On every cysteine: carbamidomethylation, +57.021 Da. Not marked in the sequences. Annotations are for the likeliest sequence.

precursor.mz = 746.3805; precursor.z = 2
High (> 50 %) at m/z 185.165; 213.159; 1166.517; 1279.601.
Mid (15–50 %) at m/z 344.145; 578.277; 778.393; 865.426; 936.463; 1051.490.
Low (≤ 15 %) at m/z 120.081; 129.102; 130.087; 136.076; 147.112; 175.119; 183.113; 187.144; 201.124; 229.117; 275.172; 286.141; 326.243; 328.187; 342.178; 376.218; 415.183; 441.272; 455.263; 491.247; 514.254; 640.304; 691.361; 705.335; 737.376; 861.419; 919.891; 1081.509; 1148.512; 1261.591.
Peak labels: 147.112 (y1) | 275.172 (y2) | 376.218 (y3) | 491.247 (y4) | 578.277 (y5) | 691.361 (y6) | 778.393 (y7) | 865.426 (y8) | 936.463 (y9) | 1051.490 (y10) | 1166.517 (y11) | 1279.601 (y12) | 640.304 (y12^2) | 213.159 (b2) | 326.243 (b3) | 441.272 (b4) | 129.102 (y1-18) | 130.087 (y1-17) | 1148.512 (y11-18) | 1261.591 (y12-18) | 185.165 (a2) | 737.376 (precursor-18^2) | 183.113 (SL-18 internal) | 201.124 (SL internal) | 229.117 (ID internal) | 328.187 (VID internal) | 344.145 (IDD internal) | 415.183 (IDDA internal)
Call: LVIDDASSLSDTQK
Conf.: 0.99
Also possible: -
Chemical formula: C62H106N16O26; Calculated monoisotopic mass: 1490.7464 Da; Error: +0.0 ppm; Intensity explained: 88%; Backbone bonds with an ion: 12 of 13; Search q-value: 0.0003; Neutral mass: 1490.746 Da; Termini: one end was not made by the enzyme; Residues the ladder does not order: L1-V2

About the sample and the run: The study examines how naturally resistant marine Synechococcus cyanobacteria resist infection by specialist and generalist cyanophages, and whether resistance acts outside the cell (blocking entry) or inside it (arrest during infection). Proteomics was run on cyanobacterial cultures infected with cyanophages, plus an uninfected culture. The sample: organism: Synechococcus; treatment: cyanophage infection. Proteolytic enzyme: trypsin. Instrument used: Q Exactive. Fragmentation used: HCD.